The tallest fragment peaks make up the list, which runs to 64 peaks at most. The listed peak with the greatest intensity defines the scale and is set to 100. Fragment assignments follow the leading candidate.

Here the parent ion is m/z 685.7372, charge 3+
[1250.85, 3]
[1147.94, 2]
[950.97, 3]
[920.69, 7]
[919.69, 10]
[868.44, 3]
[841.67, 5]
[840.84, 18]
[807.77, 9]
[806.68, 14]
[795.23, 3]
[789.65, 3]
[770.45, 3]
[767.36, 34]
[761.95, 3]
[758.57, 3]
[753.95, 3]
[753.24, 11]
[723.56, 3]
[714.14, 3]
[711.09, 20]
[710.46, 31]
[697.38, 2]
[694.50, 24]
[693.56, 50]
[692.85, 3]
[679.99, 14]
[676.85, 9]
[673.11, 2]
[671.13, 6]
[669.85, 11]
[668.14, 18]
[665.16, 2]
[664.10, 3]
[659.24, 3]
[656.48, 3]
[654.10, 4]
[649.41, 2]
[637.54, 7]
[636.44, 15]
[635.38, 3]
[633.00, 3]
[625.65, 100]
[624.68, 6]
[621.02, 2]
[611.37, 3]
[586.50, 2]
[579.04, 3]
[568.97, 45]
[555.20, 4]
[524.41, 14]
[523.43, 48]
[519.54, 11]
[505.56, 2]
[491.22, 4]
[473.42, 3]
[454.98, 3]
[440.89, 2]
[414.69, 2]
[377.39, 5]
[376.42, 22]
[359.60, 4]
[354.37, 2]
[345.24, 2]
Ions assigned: 376.42 (y1 +K[TMT6plex]), 523.43 (y2 +F), 636.44 (y3 +L), 693.56 (y4 +G), 806.68 (y5 +I), 919.69 (y6 +L), 1147.94 (y8 +EV), 345.24 (b1 +[TMT6plex]-D), 586.50 (b4 +LAG), 723.56 (b5 +H), 454.98 (b7²⁺ +GQ), 519.54 (b8²⁺ +E), 568.97 (b9²⁺ +V), 625.65 (b10²⁺ +L), 710.46 (b12²⁺ +IG), 767.36 (b13²⁺ +L), 840.84 (b14²⁺ +F), 679.99 (precursor-H2O³⁺), 377.39 (y1 M+1), 524.41 (y2 M+1), 637.54 (y3 M+1), 694.50 (y4 M+1), 807.77 (y5 M+1), 920.69 (y6 M+1)
Possible peptides:
- [TMT6plex]-DLAGHGQEVLIGLFK[TMT6plex] (0.99)
Modifications: a TMT 6/10/11-plex tag on the N-terminus and a TMT 6/10/11-plex tag on K15 | Chemical formula: C89[13C]8H157N21[15N]2O25 | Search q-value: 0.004 | Source protein: Myoglobin (Mb, P04247) | Taxon: Mus musculus | Neutral mass: 2054.190 Da | Cleavage: one end was not made by the enzyme

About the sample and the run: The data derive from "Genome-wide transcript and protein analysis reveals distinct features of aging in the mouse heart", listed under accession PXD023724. The specimen is from Mus musculus. Sample conditions: strain: Diversity Outbred; material: heart; mixed in run: 10 mice of ages 6, 12 and 18 months, both sexes. Proteins were digested with trypsin. Spectra were acquired by CID fragmentation; the instrument was Orbitrap Fusion. Fragment tolerance: 0.5 m/z.